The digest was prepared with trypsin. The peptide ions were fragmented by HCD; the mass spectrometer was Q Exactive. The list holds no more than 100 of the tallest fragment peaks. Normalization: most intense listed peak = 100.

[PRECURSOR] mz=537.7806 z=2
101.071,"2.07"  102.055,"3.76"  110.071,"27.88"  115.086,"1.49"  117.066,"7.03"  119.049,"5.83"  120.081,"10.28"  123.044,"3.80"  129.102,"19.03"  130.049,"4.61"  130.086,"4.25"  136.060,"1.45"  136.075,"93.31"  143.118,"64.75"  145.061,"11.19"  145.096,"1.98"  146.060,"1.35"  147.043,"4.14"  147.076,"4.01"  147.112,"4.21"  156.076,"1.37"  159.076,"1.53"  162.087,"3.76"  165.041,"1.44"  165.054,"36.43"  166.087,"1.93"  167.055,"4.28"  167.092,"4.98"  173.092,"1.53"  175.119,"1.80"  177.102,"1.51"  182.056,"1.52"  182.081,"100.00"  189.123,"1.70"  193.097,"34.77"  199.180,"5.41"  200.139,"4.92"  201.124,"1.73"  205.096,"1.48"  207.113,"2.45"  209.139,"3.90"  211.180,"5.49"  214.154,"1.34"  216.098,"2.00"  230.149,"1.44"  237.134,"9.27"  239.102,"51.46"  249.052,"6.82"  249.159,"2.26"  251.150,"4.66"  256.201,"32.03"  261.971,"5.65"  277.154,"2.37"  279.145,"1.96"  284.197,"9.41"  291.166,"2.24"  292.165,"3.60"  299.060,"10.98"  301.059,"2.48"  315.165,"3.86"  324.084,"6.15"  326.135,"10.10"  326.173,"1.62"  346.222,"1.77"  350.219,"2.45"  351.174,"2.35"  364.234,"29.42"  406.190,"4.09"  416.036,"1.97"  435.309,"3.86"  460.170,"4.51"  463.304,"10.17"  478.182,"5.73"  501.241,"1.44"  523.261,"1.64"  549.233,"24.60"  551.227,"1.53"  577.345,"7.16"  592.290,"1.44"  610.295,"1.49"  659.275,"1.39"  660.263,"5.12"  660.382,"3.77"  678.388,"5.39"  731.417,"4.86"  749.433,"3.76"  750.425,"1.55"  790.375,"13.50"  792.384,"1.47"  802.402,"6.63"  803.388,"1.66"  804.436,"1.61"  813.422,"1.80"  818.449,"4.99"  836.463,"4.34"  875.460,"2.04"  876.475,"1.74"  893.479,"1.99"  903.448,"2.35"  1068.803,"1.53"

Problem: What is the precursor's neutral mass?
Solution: (m/z − 1.00728) × 2 = 1073.547 Da.

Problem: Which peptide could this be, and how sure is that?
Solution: LLHVNTASGY - 99%

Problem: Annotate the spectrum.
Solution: imm. H (110.07) | internal SG-28 (117.07) | imm. Y (136.08) | internal SG (145.06) | internal TA-28 (145.10) | internal AS (159.08) | internal TA (173.09) | y1 (182.08) | a2 (199.18) | internal HV-28 (209.14) | internal NT (216.10) | internal HV (237.13) | y2 (239.10) | internal LH (251.15) | internal VNT (315.17) | y3 (326.14) | b3-18 (346.22) | internal LHV (350.22) | internal HVN (351.17) | b3 (364.23) | a4 (435.31) | b4 (463.30) | b5 (577.35) | b6-18 (660.38) | b6 (678.39) | b7-18 (731.42) | b7 (749.43) | b8-18 (818.45) | b8 (836.46) | b9 (893.48)

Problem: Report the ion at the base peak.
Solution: m/z 182.081 is y1: the last residue (Y), charge 1+.